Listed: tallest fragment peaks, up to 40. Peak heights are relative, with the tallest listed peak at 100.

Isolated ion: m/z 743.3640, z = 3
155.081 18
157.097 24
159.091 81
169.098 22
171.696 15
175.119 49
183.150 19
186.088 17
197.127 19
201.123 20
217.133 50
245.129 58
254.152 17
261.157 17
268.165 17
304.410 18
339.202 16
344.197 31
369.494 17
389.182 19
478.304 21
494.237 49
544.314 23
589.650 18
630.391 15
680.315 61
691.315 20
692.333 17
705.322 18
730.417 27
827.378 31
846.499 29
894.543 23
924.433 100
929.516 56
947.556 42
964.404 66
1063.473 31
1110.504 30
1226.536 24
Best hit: GVFGSPFVIVDGEPFWGFDR
How sure: fairly confident
Modifications: none | Formula: C108H146N24O28 | Matched intensity: 40% | Cleavages seen: 8 of 19 | From protein: 2-hydroxychromene-2-carboxylate isomerase (Rmet_0109, Q1LS81) | Residues: 169-188 | Measured neutral mass: 2227.070 Da | Residues whose order the peaks leave open: G1-V2, F3-F7, V8-D11, G12-E13, G17-D19
Assigned peaks:
924.433 y7
159.091 immonium W
680.315 y5
175.119 y1
494.237 y4
344.197 int. PFV
827.378 y6
1110.504 y9
157.097 b2
389.182 int. FGSP
692.333 b7

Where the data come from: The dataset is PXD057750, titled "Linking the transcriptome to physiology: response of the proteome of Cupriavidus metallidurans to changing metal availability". This sample is of Cupriavidus metallidurans CH34 origin. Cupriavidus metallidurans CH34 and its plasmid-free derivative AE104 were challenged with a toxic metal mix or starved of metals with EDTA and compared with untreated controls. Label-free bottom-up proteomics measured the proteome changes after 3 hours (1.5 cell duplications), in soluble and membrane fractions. Sample details: medium: Tris-buffered mineral salt medium with sodium gluconate. The peptides come from proteins digested with trypsin. Setup: Orbitrap Exploris 480, HCD.